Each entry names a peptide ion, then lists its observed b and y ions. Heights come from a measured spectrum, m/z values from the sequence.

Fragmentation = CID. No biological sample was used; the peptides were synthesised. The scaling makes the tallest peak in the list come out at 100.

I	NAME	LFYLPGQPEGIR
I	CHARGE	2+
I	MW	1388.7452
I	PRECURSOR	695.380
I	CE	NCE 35
| mz | Relative intensity | label |
| ----- | ----- | ----- |
| 261.160 | 6.0 | b2 |
| 345.224 | 1.0 | y3 |
| 424.223 | 33.0 | b3 |
| 427.230 | 10.0 | y8++ |
| 483.772 | 5.0 | y9++ |
| 537.307 | 20.0 | b4 |
| 565.304 | 8.0 | y10++ |
| 571.320 | 14.0 | y5 |
| 634.360 | 2.0 | b5 |
| 756.400 | 4.0 | y7 |
| 819.440 | 9.0 | b7 |
| 853.453 | 100.0 | y8 |
| 966.537 | 9.0 | y9 |
| 1129.600 | 6.0 | y10 |
| 1215.641 | 1.0 | b11 |

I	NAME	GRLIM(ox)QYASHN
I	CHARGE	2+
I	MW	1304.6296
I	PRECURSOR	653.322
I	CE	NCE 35
| mz | Relative intensity | label |
| ----- | ----- | ----- |
| 270.120 | 16.7 | y2 |
| 327.214 | 3.0 | b3 |
| 357.152 | 18.2 | y3 |
| 358.200 | 3.0 | b6++ |
| 428.189 | 15.1 | y4 |
| 440.298 | 15.1 | b4 |
| 475.250 | 1.5 | b8++ |
| 518.766 | 4.5 | b9++ |
| 546.761 | 19.7 | y9++ |
| 587.333 | 100.0 | b5 |
| 591.252 | 13.6 | y5 |
| 624.811 | 3.0 | y10++ |
| 715.392 | 13.6 | b6 |
| 719.311 | 4.5 | y6 |
| 866.346 | 10.6 | y7 |
| 878.455 | 25.8 | b7 |
| 949.492 | 69.7 | b8 |
| 979.430 | 1.5 | y8 |
| 1036.524 | 80.3 | b9 |
| 1092.514 | 4.5 | y9 |
| 1173.583 | 4.5 | b10 |

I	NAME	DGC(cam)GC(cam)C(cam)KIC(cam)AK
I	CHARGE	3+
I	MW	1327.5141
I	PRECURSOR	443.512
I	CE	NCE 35
| mz | Relative intensity | label |
| ----- | ----- | ----- |
| 173.056 | 3.0 | b2 |
| 189.594 | 2.0 | y3++ |
| 310.183 | 1.0 | y5++ |
| 333.086 | 6.0 | b3 |
| 378.181 | 2.0 | y3 |
| 390.108 | 3.0 | b4 |
| 470.214 | 6.0 | y7++ |
| 491.265 | 2.0 | y4 |
| 498.725 | 100.0 | y8++ |
| 578.740 | 17.0 | y9++ |
| 607.251 | 3.0 | y10++ |

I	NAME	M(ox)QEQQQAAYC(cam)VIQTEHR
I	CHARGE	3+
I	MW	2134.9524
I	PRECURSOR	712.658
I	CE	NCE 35
| mz | Relative intensity | label |
| ----- | ----- | ----- |
| 276.101 | 7.0 | b2 |
| 312.178 | 6.0 | y2 |
| 392.209 | 2.0 | y6++ |
| 405.144 | 9.0 | b3 |
| 441.220 | 4.0 | y3 |
| 521.759 | 5.0 | y8++ |
| 533.202 | 5.0 | b4 |
| 542.268 | 10.0 | y4 |
| 603.290 | 11.0 | y9++ |
| 638.809 | 10.0 | y10++ |
| 661.261 | 4.0 | b5 |
| 670.327 | 21.0 | y5 |
| 674.327 | 13.0 | y11++ |
| 738.357 | 21.0 | y12++ |
| 783.411 | 17.0 | y6 |
| 789.320 | 3.0 | b6 |
| 802.386 | 24.0 | y13++ |
| 860.357 | 4.0 | b7 |
| 866.415 | 43.0 | y14++ |
| 882.479 | 8.0 | y7 |
| 931.394 | 100.0 | b8 |
| 981.428 | 3.0 | b16++ |
| 994.966 | 5.0 | y16++ |
| 1042.510 | 8.0 | y8 |
| 1094.457 | 3.0 | b9 |
| 1205.573 | 4.0 | y9 |
| 1276.610 | 2.0 | y10 |

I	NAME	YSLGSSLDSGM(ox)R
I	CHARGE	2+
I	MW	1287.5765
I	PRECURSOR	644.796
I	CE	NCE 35
| mz | Relative intensity | label |
| ----- | ----- | ----- |
| 251.103 | 11.0 | b2 |
| 322.154 | 2.0 | y2 |
| 347.663 | 2.0 | y6++ |
| 364.187 | 2.0 | b3 |
| 379.176 | 9.0 | y3 |
| 421.208 | 7.0 | b4 |
| 434.695 | 3.0 | y8++ |
| 463.206 | 3.0 | y9++ |
| 466.208 | 36.0 | y4 |
| 508.240 | 7.0 | b5 |
| 519.748 | 98.0 | y10++ |
| 563.264 | 16.0 | y11++ |
| 581.235 | 57.0 | y5 |
| 595.272 | 8.0 | b6 |
| 694.319 | 35.0 | y6 |
| 708.356 | 8.0 | b7 |
| 781.351 | 64.0 | y7 |
| 823.383 | 20.0 | b8 |
| 868.383 | 47.0 | y8 |
| 910.415 | 3.0 | b9 |
| 925.404 | 100.0 | y9 |
| 1038.488 | 26.0 | y10 |
| 1114.472 | 2.0 | b11 |
| 1125.521 | 5.0 | y11 |

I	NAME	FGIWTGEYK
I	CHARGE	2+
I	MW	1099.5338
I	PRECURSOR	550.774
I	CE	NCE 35
| mz | Relative intensity | label |
| ----- | ----- | ----- |
| 205.097 | 9.0 | b2 |
| 310.176 | 10.0 | y2 |
| 318.181 | 13.0 | b3 |
| 439.219 | 5.0 | y3 |
| 448.729 | 20.0 | y7++ |
| 496.240 | 17.0 | y4 |
| 504.261 | 11.0 | b4 |
| 597.288 | 32.0 | y5 |
| 605.308 | 5.0 | b5 |
| 783.367 | 100.0 | y6 |
| 791.372 | 6.0 | b7 |
| 896.451 | 17.0 | y7 |
| 953.473 | 11.0 | y8 |
| 954.436 | 6.0 | b8 |

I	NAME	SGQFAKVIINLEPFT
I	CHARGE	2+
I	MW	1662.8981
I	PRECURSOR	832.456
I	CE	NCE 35
| mz | Relative intensity | label |
| ----- | ----- | ----- |
| 267.134 | 4.0 | y2 |
| 364.187 | 51.0 | y3 |
| 491.225 | 3.0 | b5 |
| 493.229 | 10.0 | y4 |
| 586.345 | 1.0 | b11++ |
| 606.313 | 3.0 | y5 |
| 619.320 | 3.0 | b6 |
| 650.867 | 3.0 | b12++ |
| 699.393 | 3.0 | b13++ |
| 718.388 | 6.0 | b7 |
| 720.356 | 21.0 | y6 |
| 772.927 | 14.0 | b14++ |
| 944.556 | 47.0 | b9 |
| 946.524 | 6.0 | y8 |
| 1045.593 | 2.0 | y9 |
| 1058.599 | 7.0 | b10 |
| 1171.683 | 24.0 | b11 |
| 1173.688 | 3.0 | y10 |
| 1244.725 | 1.0 | y11 |
| 1300.726 | 100.0 | b12 |

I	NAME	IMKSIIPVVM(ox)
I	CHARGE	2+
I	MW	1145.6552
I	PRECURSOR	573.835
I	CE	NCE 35
| mz | Relative intensity | label |
| ----- | ----- | ----- |
| 166.053 | 2.0 | y1 |
| 245.132 | 2.0 | b2 |
| 265.122 | 9.0 | y2 |
| 460.259 | 2.0 | b4 |
| 461.243 | 100.0 | y4 |
| 491.312 | 2.0 | b9++ |
| 686.427 | 96.0 | b6 |
| 687.411 | 27.0 | y6 |
| 774.443 | 5.0 | y7 |
| 882.548 | 12.0 | b8 |
| 902.538 | 10.0 | y8 |
| 981.617 | 19.0 | b9 |

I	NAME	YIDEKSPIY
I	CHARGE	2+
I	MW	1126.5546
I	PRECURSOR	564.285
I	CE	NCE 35
| mz | Relative intensity | label |
| ----- | ----- | ----- |
| 182.081 | 10.0 | y1 |
| 277.155 | 23.0 | b2 |
| 295.165 | 1.0 | y2 |
| 392.218 | 9.0 | y3 |
| 417.206 | 6.0 | b7++ |
| 473.748 | 7.0 | b8++ |
| 479.250 | 5.0 | y4 |
| 482.753 | 2.0 | y8++ |
| 521.224 | 5.0 | b4 |
| 607.345 | 7.0 | y5 |
| 649.319 | 4.0 | b5 |
| 736.388 | 12.0 | y6 |
| 833.404 | 4.0 | b7 |
| 851.415 | 100.0 | y7 |
| 946.488 | 34.0 | b8 |
| 964.499 | 2.0 | y8 |

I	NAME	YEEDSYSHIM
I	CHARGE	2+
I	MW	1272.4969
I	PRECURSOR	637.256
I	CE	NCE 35
| mz | Relative intensity | label |
| ----- | ----- | ----- |
| 263.142 | 6.0 | y2 |
| 293.113 | 51.0 | b2 |
| 400.201 | 8.0 | y3 |
| 422.156 | 12.0 | b3 |
| 426.681 | 1.0 | y7++ |
| 487.233 | 24.0 | y4 |
| 491.203 | 3.0 | y8++ |
| 506.188 | 11.0 | b8++ |
| 537.183 | 16.0 | b4 |
| 555.724 | 3.0 | y9++ |
| 562.730 | 18.0 | b9++ |
| 624.215 | 10.0 | b5 |
| 650.297 | 16.0 | y5 |
| 737.329 | 22.0 | y6 |
| 787.278 | 8.0 | b6 |
| 852.356 | 31.0 | y7 |
| 874.310 | 3.0 | b7 |
| 981.398 | 100.0 | y8 |
| 1011.369 | 14.0 | b8 |
| 1110.441 | 6.0 | y9 |
| 1124.453 | 8.0 | b9 |